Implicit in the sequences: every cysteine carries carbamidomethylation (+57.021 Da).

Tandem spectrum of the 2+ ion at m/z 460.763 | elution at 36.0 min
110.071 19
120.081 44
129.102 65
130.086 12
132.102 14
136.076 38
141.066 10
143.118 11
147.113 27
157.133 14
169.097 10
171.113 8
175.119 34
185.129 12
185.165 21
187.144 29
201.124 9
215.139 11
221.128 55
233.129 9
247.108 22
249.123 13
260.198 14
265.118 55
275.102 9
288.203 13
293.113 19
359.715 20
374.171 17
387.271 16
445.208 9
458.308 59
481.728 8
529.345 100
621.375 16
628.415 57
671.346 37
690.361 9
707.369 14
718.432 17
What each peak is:
175.12	y1
288.20	y2
387.27	y3
458.31	y4
529.35	y5
628.42	y6
293.11	b2
275.10	b2-18
374.17	b3-18
445.21	b4-18
265.12	a2
143.12	int. VA-28
171.11	int. VA
136.08	imm(Y)
Sequences that fit:
#1 EYVAAVLR	99%
PTMs: none | Theoretical neutral mass: 919.5127 Da | Bonds covered: 6 of 7 | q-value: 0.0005 | Protein match: Vacuolar protein sorting-associated protein 11 homolog (Vps11, Q91W86) | Organism: Mus musculus | Precursor neutral mass: 919.511 Da

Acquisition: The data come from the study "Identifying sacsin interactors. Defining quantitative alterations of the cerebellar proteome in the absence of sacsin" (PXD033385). Organisms in this study: Homo sapiens and Mus musculus. Experimental condition: strain: C57BL/6; material: cerebellum; genotype: Sacs knockout; extract: whole tissue lysate (8 M urea); method: Orbitrap Exploris 480. Peptides were produced with trypsin as the protease. Fragmented using HCD.